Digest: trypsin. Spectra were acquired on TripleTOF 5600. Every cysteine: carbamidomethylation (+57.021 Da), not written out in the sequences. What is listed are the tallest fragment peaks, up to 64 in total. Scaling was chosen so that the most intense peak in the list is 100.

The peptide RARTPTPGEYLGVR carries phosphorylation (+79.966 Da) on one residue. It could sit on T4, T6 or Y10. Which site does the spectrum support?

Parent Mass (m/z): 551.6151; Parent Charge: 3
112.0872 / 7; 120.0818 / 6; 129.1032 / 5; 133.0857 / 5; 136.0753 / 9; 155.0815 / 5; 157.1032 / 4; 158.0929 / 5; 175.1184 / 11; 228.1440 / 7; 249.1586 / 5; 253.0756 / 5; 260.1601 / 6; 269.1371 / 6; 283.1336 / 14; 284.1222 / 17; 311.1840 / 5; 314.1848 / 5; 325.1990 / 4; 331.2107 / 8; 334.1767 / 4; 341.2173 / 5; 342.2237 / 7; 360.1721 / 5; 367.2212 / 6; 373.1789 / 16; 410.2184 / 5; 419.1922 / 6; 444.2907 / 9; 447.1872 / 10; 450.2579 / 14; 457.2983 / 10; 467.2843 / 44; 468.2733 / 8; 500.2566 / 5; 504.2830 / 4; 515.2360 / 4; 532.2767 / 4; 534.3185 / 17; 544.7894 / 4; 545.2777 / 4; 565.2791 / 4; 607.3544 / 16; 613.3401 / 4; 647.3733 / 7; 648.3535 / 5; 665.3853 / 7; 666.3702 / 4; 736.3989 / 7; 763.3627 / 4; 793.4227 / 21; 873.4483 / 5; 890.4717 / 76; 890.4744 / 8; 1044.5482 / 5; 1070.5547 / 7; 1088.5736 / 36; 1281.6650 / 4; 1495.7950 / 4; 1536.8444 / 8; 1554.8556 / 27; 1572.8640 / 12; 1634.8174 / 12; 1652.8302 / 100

Judged by b4²⁺ at 283.1336, y10²⁺ at 544.7894 and y10 at 1088.5736, the fit is to T4 and not to T6. Modification at T4 explains y7 at 793.4227, y8 at 890.4717 and y10 at 1088.5736; modification at Y10 does not. The residue carrying it is T4: RART[+79.9663]PTPGEYLGVR.

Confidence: 99%
What each peak is:
y1	175.12
y3	331.21
y4	444.29
y5	607.35
y6	736.40
y7	793.42
y8	890.47
y10	1088.57
y10²⁺	544.79
b2	228.14
b4²⁺	283.13
b6	763.36
y1-NH3	158.09
y3-NH3	314.18
y8-NH3	873.45
y10-H2O	1070.55
b3-NH3	367.22
b4-H3PO4	467.28
b6-H3PO4	665.39
b6-H2O²⁺	373.18
b12-H3PO4	1281.67
parent	1652.83
internal PG	155.08
internal PGE	284.12
internal YLG	334.18
internal PGEY	447.19
Imm-R-NH3	112.09
Imm-Y	136.08